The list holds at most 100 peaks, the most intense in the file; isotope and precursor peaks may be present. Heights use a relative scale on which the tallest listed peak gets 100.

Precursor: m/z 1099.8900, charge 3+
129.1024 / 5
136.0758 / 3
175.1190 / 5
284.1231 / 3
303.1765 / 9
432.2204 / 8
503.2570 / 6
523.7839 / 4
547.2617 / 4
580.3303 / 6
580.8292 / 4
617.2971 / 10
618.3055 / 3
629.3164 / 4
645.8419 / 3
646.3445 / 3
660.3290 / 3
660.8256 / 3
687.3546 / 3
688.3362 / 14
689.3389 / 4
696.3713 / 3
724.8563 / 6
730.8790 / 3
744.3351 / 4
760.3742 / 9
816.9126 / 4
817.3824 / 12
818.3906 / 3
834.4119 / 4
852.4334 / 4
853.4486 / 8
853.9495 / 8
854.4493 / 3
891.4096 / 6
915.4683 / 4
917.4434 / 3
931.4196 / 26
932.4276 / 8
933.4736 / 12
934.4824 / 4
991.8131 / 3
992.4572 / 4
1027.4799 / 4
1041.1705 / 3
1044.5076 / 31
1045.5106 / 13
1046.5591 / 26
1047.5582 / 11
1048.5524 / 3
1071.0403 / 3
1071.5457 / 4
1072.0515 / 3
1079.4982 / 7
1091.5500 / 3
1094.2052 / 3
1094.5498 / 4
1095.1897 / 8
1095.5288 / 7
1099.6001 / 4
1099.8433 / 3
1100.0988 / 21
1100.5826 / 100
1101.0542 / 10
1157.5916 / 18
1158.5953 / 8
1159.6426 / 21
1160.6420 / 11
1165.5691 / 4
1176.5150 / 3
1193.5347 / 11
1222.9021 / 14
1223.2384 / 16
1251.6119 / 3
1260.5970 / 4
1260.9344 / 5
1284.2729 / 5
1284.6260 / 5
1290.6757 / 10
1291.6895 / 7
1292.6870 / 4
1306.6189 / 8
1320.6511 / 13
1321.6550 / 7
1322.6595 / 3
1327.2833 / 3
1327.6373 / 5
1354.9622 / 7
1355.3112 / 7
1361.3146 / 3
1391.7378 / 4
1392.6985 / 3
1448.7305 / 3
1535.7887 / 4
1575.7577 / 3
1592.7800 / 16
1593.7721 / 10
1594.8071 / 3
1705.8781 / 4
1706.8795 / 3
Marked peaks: 175.12 is y1 +R | 303.18 is y2 +Q | 432.22 is y3 +E | 503.26 is y4 +A | 617.30 is y5 +N | 688.34 is y6 +A | 817.38 is y7 +E | 931.42 is y8 +N | 1044.51 is y9 +L | 1157.59 is y10 +I | 1320.65 is y11 +Y | 660.83 is y11^2 | 1448.73 is y12 +Q | 724.86 is y12^2 | 834.41 is b7 | 933.47 is b8 +V | 1046.56 is b9 +I | 523.78 is b9^2 | 1159.64 is b10 +I | 580.33 is b10^2 | 1290.68 is b11 +M | 645.84 is b11^2 | 1391.74 is b12 +T | 696.37 is b12^2 | 1592.78 is b14 +SN | 1705.88 is b15 +I | 853.45 is b15^2 | 1071.04 is b19^2 | 1027.48 is y9-NH3 | 915.47 is b8-H2O | 687.35 is b12-H2O^2 | 730.88 is b13-H2O^2 | 1575.76 is b14-NH3 | 1094.21 is precursor-NH3^3 | 136.08 is Y immonium | 580.83 is b10^2 iso1 | 618.31 is y5 iso1 | 646.34 is b11^2 iso1 | 689.34 is y6 iso1 | 818.39 is y7 iso1 | 853.95 is b15^2 iso1 | 854.45 is b15^2 iso2 | 932.43 is y8 iso1 | 934.48 is b8 iso1 | 1045.51 is y9 iso1 | 1047.56 is b9 iso1 | 1048.55 is b9 iso2 | 1071.55 is b19^2 iso1 | 1072.05 is b19^2 iso2 | 1158.60 is y10 iso1 | 1160.64 is b10 iso1 | 1291.69 is b11 iso1 | 1292.69 is b11 iso2 | 1321.66 is y11 iso1 | 1322.66 is y11 iso2 | 1593.77 is b14 iso1 | 1706.88 is b15 iso1
Sequence: TVDFRNTVIIMTSNIGSQYILNEANAEQR
Confidence: near certain
Modifications: none | Formula: C141H229N41O48S | Mass error: +0.7 ppm | Explained intensity: 57% | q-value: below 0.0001 | Protein match: Chaperone protein ClpB (clpB, B2UQD4) | Residues: 709-737 | Protein's organism: Akkermansia muciniphila | Observed mass: 3296.648 Da

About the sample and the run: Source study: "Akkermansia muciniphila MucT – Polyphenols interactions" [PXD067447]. Derived from Akkermansia muciniphila ATCC BAA-835. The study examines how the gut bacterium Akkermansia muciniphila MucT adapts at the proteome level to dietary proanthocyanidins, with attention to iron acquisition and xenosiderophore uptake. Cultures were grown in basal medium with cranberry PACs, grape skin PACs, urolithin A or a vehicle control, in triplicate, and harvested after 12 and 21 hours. The sample: strain: MucT (ATCC BAA-835); material: cells; medium: basal medium; treatment: vehicle control; time: 12 h. Proteins were digested with trypsin. Peptides were fragmented with HCD and the spectra were recorded on Orbitrap Exploris 480.